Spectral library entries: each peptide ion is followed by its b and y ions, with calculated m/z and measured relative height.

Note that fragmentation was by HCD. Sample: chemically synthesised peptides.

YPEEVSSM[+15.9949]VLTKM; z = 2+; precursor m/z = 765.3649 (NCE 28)
150.058 ; intensité 112 "y1" / 261.123 ; intensité 177 "b2" / 278.153 ; intensité 334 "y2"
379.201 ; intensité 251 "y3" / 390.166 ; intensité 176 "b3" / 492.285 ; intensité 101 "y4"
519.209 ; intensité 152 "b4" / 618.277 ; intensité 158 "b5" / 683.833 ; intensité 999 "y12++"
690.839 ; intensité 59 "b12++" / 912.453 ; intensité 391 "y8" / 939.376 ; intensité 92 "b8"
1011.521 ; intensité 196 "y9" / 1038.445 ; intensité 144 "b9" / 1140.564 ; intensité 195 "y10"
1151.529 ; intensité 110 "b10" / 1252.577 ; intensité 86 "b11" / 1269.606 ; intensité 236 "y11"

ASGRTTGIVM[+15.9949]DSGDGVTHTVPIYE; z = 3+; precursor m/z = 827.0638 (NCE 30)
148.060 ; intensité 269 "y1" / 159.076 ; intensité 12 "b2" / 311.124 ; intensité 999 "y2"
372.199 ; intensité 30 "b4" / 372.704 ; intensité 24 "b8++" / 422.238 ; intensité 39 "b9++"
424.208 ; intensité 17 "y3" / 473.247 ; intensité 21 "b5" / 495.755 ; intensité 33 "b10++"
521.261 ; intensité 480 "y4" / 553.269 ; intensité 39 "b11++" / 574.294 ; intensité 38 "b6"
596.785 ; intensité 31 "b12++" / 620.329 ; intensité 15 "y5" / 631.316 ; intensité 53 "b7"
644.314 ; intensité 21 "y12++" / 744.400 ; intensité 349 "b8" / 811.378 ; intensité 26 "b17++"
843.468 ; intensité 264 "b9" / 858.436 ; intensité 21 "y7" / 879.907 ; intensité 112 "b18++"
930.431 ; intensité 293 "b19++" / 959.483 ; intensité 43 "y8" / 979.965 ; intensité 425 "b20++"
990.504 ; intensité 55 "b10" / 1028.492 ; intensité 117 "b21++" / 1085.034 ; intensité 214 "b22++"
1105.531 ; intensité 74 "b11" / 1249.584 ; intensité 25 "b13" / 1287.622 ; intensité 70 "y12"
1364.611 ; intensité 79 "b14" / 1374.654 ; intensité 26 "y13" / 1520.701 ; intensité 21 "b16"
1621.749 ; intensité 29 "b17"